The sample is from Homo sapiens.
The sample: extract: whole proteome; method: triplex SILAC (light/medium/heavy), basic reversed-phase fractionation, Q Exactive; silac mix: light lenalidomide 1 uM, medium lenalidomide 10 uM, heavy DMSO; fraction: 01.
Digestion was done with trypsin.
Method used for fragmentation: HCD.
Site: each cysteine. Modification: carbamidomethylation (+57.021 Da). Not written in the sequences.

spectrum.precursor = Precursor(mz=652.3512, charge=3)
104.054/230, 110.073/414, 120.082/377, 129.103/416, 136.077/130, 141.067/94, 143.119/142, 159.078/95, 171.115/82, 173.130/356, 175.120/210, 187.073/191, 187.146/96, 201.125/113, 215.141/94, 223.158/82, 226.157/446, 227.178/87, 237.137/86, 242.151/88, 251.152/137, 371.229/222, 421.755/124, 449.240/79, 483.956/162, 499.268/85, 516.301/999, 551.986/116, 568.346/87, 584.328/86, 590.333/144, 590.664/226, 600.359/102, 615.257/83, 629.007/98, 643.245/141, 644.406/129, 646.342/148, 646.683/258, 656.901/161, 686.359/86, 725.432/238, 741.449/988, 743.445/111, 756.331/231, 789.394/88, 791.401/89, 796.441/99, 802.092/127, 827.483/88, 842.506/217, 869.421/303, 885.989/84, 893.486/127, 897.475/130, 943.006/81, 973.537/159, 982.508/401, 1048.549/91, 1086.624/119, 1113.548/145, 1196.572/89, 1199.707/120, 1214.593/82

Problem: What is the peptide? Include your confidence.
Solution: ADDGFHLLLMTPKPMIR [very high, 99%]

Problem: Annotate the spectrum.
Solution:
Imm-M: 104.054
Imm-H: 110.073
Imm-F: 120.082
a_2+: 159.078
y_1+: 175.120
b_2+: 187.073
int(HL-CO): 223.158
int(PK): 226.157
int(LL): 227.178
int(HL): 251.152
y_6++: 371.229
y_7++: 421.755
y_4+: 516.301
y_14+++: 551.986
y_15+++: 590.333
y_15+++ iso1: 590.664
y_10++: 600.359
prec-H2O+++: 646.342
prec-H2O+++ iso1: 646.683
y_11++: 656.901
y_12++: 725.432
y_6+: 741.449
b_7+: 756.331
y_14++: 827.483
y_7+: 842.506
b_8+: 869.421
y_8+: 973.537
b_9+: 982.508
y_9+: 1086.624
b_10+: 1113.548
y_10+: 1199.707
b_11+: 1214.593